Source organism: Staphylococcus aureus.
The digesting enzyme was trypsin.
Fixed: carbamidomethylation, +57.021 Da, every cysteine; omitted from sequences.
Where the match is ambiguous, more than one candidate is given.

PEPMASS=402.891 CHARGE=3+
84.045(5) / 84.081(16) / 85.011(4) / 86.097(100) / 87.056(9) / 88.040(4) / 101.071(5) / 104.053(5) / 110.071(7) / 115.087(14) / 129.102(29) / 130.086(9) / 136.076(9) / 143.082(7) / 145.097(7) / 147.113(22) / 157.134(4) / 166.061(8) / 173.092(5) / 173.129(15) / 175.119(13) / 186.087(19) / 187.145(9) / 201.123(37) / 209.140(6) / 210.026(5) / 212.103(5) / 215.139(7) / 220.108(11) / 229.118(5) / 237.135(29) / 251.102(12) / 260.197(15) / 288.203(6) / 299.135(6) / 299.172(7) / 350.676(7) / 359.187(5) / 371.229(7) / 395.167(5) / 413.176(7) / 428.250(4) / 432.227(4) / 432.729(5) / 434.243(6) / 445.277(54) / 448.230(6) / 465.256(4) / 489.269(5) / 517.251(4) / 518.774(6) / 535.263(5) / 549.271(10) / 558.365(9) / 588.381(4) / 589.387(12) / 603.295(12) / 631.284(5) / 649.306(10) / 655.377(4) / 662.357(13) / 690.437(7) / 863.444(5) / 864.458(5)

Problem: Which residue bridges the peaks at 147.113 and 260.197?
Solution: Gap: 113.084 | Match: leucine or isoleucine (L/I) | Residue mass: 113.084

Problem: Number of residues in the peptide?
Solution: 11 amino acid residues.

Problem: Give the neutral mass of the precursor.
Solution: With 1.00728 as the proton mass, (m/z − 1.00728) × 3 = 1205.651 Da.

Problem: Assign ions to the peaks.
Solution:
147.113: y1 +K
260.197: y2 +I
445.277: y4 +GQ
558.365: y5 +I
237.135: b2 +VH
448.230: b4 +PN
535.263: b5 +S
649.306: b6 +N
129.102: y1-H2O
130.086: y1-NH3
371.229: y3-NH3
428.250: y4-NH3
655.377: y6-NH3
517.251: b5-H2O
209.140: a2
186.087: internal-GQ
212.103: internal-PN
299.135: internal-PNS
299.172: internal-IGQ
413.176: internal-PNSN
84.045: Imm-Q-NH3
84.081: Imm-K-NH3
86.097: Imm-L/I
87.056: Imm-N
101.071: Imm-Q
110.071: Imm-H

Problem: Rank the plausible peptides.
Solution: {"VHPNSNIGQIK": "99%"}

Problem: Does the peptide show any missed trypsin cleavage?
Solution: Count: 0.